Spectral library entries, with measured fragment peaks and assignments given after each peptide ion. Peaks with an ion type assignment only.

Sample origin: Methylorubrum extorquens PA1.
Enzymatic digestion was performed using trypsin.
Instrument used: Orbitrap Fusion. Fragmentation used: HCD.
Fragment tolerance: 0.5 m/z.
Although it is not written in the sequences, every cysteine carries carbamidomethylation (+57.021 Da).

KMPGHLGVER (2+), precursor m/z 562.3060
(432.72 100) y8++
(864.60 92) y8+
(865.52 56) y8+ M+1
(460.14 43) y4+
(356.01 40) y6++
(767.50 17) y7+
(384.44 15) y7++
(175.16 14) y1+
(573.30 12) y5+
(110.18 12) imm H
(243.21 11) b2-NH3+
(260.15 10) b2+
(710.43 9) y6+
Probability: 99%